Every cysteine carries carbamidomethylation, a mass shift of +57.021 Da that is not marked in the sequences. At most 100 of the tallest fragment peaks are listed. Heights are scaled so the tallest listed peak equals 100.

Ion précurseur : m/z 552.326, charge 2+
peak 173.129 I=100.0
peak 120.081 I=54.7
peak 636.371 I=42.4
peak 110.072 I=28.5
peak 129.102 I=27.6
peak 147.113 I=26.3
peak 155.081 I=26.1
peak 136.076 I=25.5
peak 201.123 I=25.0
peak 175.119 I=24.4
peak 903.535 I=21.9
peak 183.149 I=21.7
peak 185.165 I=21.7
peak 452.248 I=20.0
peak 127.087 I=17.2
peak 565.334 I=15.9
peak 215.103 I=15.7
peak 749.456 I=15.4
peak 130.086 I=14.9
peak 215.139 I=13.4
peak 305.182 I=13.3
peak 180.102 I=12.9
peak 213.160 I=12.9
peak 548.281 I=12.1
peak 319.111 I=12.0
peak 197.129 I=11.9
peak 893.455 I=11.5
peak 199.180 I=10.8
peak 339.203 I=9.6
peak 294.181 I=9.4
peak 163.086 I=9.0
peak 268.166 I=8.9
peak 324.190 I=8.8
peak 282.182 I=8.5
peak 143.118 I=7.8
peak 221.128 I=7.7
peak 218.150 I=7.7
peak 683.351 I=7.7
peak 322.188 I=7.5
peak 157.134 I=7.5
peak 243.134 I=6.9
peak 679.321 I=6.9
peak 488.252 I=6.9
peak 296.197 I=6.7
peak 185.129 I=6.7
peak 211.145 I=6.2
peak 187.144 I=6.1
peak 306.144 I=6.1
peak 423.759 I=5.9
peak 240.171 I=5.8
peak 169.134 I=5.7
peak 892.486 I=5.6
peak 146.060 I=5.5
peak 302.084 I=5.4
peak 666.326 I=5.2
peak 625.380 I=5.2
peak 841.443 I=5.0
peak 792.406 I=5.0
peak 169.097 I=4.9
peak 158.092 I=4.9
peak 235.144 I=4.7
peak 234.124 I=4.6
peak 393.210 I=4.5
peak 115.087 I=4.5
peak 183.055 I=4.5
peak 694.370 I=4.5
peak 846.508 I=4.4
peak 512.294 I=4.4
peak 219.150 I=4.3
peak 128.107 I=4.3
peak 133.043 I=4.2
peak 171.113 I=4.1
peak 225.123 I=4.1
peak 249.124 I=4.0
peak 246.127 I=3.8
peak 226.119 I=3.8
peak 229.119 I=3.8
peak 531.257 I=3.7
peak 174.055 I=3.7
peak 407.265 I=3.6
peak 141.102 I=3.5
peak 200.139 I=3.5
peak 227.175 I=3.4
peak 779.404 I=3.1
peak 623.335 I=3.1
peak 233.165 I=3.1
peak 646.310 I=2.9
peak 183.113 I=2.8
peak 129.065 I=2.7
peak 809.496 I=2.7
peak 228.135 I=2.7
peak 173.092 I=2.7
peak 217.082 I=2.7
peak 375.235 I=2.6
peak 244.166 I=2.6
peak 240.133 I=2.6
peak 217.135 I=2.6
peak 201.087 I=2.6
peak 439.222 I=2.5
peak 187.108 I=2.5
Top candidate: SLGPIAIFSAK
Certainty: 99%
Not ruled out: none found
Formula: C52H86N12O14
Intensity explained: 43%
Peak annotations:
* 173.129 = a2
* 120.081 = F immonium
* 636.371 = y6
* 129.102 = y1-H2O
* 147.113 = y1
* 201.123 = b2
* 903.535 = y9
* 452.248 = y4
* 565.334 = y5
* 749.456 = y7
* 130.086 = y1-NH3
* 305.182 = y3
* 339.203 = int. GPIA
* 268.166 = int. LGP
* 282.182 = int. PIA
* 218.150 = y2
* 306.144 = int. FSA
* 423.759 = y8++
* 846.508 = y8
* 200.139 = y2-H2O
* 183.113 = b2-H2O
* 375.235 = y7++
* 240.133 = b3-H2O

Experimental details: The study's record names Spodoptera frugiperda and Trichoplusia ni. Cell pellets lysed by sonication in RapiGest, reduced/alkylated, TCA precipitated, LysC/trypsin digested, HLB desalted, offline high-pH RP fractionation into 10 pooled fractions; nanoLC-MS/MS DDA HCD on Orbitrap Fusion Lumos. Conditions of this sample: strain: Sf21; material: cells; extract: tryptic peptides, high pH reversed-phase prefractionated; method: MaxQuant Andromeda peak list, HCD FTMS. For digestion, trypsin was used. Charge deconvolution was applied to those fragments whose charge was readable.